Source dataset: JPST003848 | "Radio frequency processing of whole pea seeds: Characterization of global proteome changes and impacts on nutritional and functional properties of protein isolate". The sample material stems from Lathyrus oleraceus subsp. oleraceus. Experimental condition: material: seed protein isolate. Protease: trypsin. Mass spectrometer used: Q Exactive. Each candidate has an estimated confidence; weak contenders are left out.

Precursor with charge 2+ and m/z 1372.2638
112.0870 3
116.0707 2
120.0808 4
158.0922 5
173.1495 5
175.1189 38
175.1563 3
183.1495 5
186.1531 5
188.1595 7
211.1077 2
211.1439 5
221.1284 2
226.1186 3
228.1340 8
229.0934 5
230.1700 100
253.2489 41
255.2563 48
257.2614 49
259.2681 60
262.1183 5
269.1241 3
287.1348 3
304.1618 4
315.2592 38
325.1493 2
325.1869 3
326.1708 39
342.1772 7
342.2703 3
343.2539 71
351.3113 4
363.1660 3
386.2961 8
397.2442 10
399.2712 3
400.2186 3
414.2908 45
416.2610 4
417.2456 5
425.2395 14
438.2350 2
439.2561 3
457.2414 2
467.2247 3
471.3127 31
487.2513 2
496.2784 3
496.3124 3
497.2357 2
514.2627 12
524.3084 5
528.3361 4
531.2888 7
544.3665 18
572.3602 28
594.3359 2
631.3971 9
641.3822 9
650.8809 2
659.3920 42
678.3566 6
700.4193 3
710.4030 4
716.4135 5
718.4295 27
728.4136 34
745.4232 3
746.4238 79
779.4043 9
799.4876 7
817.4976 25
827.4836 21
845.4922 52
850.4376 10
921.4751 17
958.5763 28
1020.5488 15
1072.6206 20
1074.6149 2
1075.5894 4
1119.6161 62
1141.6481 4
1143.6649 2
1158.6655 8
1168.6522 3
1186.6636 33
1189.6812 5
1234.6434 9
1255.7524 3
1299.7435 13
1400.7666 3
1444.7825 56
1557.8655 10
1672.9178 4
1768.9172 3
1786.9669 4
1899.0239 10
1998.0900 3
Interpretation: (+229.16)-LAGTSSVINNLPLDVVAATFNLQ(+0.98)R - 99%
Mods: a TMT 6/10/11-plex tag on the N-terminus and deamidation on Q23 | Precursor error: +0.4 ppm | Share of listed intensity explained: 77% | Cleavages seen: 22 of 23 | Measured neutral mass: 2742.513 Da | Stretches of unproven order: P12-L13
Ion assignments:
ion	m/z
y1	175.12
y2	304.16
y3	417.25
y4	531.29
y5	678.36
y6	779.40
y7	850.44
y8	921.48
y9	1020.55
y10	1119.62
y11	1234.64
y13	1444.78
y14	1557.87
y17	1899.02
y18	1998.09
b1	343.25
b2	414.29
b3	471.31
b4	572.36
b5	659.39
b6	746.42
b7	845.49
b8	958.58
b9	1072.62
b10	1186.66
b11	1299.74
y1-NH3	158.09
y2-NH3	287.13
y3-NH3	400.22
y4-NH3	514.26
y16-NH3	1768.92
b5-H2O	641.38
b6-H2O	728.41
b7-H2O	827.48
b10-H2O	1168.65
a1	315.26
a2	386.30
a4	544.37
a5	631.40
a6	718.43
a7	817.50
a10	1158.67
int(LP-CO)	183.15
int(LP)	211.14
int(IN)	228.13
int(NN)	229.09
int(FN)	262.12
int(NLP)	325.19
int(PLD)	326.17
int(INN)	342.18
int(TFN)	363.17
int(PLDV)	425.24
int(LPLD)	439.26
int(PLDVV)	524.31
imm(R-NH3)	112.09
imm(F)	120.08
cleaved tag	230.17